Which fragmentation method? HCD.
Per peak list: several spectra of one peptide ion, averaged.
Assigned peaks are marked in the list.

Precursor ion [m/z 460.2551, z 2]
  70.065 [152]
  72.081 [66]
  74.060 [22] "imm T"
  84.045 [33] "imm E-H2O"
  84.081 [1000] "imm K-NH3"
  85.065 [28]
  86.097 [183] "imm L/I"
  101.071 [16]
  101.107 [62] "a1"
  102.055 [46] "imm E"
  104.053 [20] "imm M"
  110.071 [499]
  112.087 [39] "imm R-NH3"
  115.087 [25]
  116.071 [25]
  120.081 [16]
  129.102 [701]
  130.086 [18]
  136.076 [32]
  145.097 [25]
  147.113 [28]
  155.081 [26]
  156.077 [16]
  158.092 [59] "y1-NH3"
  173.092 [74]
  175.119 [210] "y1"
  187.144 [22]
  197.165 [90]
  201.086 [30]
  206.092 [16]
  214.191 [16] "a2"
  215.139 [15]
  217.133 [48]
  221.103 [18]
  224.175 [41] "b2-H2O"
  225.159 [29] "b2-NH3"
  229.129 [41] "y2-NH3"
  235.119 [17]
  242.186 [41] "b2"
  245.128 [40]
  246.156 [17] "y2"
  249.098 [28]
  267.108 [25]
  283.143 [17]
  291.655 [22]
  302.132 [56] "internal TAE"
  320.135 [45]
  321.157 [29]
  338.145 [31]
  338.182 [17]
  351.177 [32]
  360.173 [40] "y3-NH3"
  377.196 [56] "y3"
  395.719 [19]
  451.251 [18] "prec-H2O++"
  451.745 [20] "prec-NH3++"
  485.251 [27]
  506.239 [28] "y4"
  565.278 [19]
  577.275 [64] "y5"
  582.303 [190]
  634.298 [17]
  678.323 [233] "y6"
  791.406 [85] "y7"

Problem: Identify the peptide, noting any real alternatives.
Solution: KLTAEMAR (confident)

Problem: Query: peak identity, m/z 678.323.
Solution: The peak at m/z 678.323 is the ion y6, which here means the last 6 residues (TAEMAR), charge 1+.